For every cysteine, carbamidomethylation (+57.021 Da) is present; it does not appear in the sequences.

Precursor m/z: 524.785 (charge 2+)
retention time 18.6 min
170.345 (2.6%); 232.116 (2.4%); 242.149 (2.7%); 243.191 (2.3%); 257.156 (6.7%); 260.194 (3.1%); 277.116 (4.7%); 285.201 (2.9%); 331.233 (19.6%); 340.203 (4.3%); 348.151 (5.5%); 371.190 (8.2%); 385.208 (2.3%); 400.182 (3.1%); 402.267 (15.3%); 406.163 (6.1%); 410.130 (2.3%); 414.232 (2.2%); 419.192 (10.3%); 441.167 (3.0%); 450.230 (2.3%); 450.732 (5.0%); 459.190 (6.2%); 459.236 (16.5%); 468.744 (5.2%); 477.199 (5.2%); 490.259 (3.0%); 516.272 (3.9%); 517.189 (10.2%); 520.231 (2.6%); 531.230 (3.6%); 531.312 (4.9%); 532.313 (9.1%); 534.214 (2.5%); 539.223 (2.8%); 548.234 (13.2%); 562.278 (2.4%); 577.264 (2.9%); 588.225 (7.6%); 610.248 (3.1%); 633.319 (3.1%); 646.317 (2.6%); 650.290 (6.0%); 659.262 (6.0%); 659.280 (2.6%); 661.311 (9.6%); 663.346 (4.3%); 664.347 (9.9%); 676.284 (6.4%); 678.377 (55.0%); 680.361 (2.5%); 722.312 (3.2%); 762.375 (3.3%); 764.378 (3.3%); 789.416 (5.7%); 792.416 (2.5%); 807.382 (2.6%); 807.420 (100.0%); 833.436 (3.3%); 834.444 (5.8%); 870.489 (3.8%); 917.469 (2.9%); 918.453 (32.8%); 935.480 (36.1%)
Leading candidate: IQEFEAALK, probability 0.50; alternatively LQEFEAAIK, probability 0.50
I/L variants: identical fragment masses.
Explained peaks (best match): {"242.149": "b2", "257.156": "y5-H2O²⁺", "260.194": "y2", "277.116": "int(EF)", "331.233": "y3", "348.151": "int(FEA)", "371.190": "b3", "385.208": "int(EAAL)", "402.267": "y4", "419.192": "int(FEAA)", "459.236": "y8-H2O²⁺", "516.272": "precursor-NH3²⁺", "531.312": "y5", "534.214": "int(QEFE)", "678.377": "y6", "789.416": "y7-H2O", "807.420": "y7", "917.469": "y8-H2O", "918.453": "y8-NH3", "935.480": "y8"}

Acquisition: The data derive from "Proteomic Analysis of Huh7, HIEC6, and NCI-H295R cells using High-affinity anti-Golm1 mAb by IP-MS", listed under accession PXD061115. organism=Homo sapiens. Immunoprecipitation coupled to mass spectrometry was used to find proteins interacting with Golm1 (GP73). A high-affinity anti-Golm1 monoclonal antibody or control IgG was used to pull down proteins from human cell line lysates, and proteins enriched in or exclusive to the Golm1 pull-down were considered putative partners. Cell lysates immunoprecipitated with anti-Golm1 mAb or IgG on beads, eluted, digested for proteomics; LC-MS/MS on Bruker timsTOF. Enzymatic digestion was performed using trypsin. The instrument was Bruker Daltonics timsTOF series.